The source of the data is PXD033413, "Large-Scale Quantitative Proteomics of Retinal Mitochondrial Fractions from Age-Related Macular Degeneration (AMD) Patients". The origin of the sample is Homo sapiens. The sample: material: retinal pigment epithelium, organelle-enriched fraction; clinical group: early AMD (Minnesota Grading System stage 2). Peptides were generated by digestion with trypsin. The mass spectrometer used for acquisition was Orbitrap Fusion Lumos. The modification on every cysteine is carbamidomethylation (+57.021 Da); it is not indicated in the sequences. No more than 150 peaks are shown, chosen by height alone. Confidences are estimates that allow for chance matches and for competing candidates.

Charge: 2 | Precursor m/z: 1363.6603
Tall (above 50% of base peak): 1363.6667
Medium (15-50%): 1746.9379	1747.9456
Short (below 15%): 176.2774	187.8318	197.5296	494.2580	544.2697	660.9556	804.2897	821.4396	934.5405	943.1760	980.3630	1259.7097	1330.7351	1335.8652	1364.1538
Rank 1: GDVMSTACGTPGYVAPEVLAQKPYSK (60%) / none of these (40%)
Annotated peaks:
- 494.2580: y4
- 804.2897: b8-H2O
- 821.4396: y7
- 934.5405: y8
- 980.3630: b10
- 1259.7097: y11
- 1330.7351: y12
- 1363.6667: p^2
- 1746.9379: y16
- 1747.9456: y16 M+1